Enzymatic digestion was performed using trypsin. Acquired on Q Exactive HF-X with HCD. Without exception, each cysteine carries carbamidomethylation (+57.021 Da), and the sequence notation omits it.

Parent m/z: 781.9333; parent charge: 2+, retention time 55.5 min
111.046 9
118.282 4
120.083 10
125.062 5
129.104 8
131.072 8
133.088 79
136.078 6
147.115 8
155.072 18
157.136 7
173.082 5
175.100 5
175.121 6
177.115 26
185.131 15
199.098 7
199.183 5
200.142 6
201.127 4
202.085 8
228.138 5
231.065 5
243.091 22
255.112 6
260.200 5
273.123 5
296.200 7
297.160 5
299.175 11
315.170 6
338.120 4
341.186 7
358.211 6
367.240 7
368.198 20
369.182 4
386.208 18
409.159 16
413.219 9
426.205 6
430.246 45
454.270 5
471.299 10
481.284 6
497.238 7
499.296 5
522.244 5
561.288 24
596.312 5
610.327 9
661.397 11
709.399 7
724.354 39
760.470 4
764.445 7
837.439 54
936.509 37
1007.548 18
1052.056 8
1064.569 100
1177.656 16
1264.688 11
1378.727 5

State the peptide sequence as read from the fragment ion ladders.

Charge 2+ and m/z 781.9333 put the neutral mass of the precursor at 1561.852 Da.

The y ladder begins at 19.018 (water plus a proton) and is read from the C-terminus:
y1 175.121: +156.103 = R
y 430.246: +255.125 = an unassigned stretch
y 561.288: +131.042 = M
y 724.354: +163.066 = Y
y 837.439: +113.085 = L/I
y 936.509: +99.070 = V
y 1007.548: +71.039 = A
y 1064.569: +57.021 = G
y 1177.656: +113.087 = L/I
y 1264.688: +87.032 = S
y 1378.727: +114.039 = N
Subtracting the last y ion from MH+: 184.13 = a gap consistent with A + L/I

The b-ion series, read from the N-terminus, with a start of 1.007 (one proton):
b2 185.131: +184.124 = a gap consistent with A + L/I
b3 299.175: +114.044 = N
b4 386.208: +87.033 = S
b5 499.296: +113.088 = L/I

That gives [184.124]NSLGAVLYM[255.125]R; these steps do not settle the rest. Read L as L or I.

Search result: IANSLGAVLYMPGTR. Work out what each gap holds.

IA weighs 184.121, for the gap of 184.124.
PGT weighs 255.122, for the gap of 255.125.
Its calculated mass is 1561.829 Da, and the precursor gives 1561.852.

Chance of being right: 99%
Labelled peaks: 175.121 = y1 | 430.246 = y4 | 561.288 = y5 | 724.354 = y6 | 837.439 = y7 | 936.509 = y8 | 1007.548 = y9 | 1064.569 = y10 | 1177.656 = y11 | 1264.688 = y12 | 1378.727 = y13 | 185.131 = b2 | 299.175 = b3 | 386.208 = b4 | 499.296 = b5 | 413.219 = y4-NH3 | 368.198 = b4-H2O | 369.182 = b4-NH3 | 481.284 = b5-H2O | 610.327 = b7-NH3 | 709.399 = b8-NH3 | 157.136 = a2 | 358.211 = a4 | 471.299 = a5 | 201.127 = int. SL | 202.085 = int. NS | 228.138 = int. GAV | 255.112 = int. ANS-H2O | 273.123 = int. ANS | 297.160 = int. NSL-H2O | 315.170 = int. NSL | 136.078 = imm. Y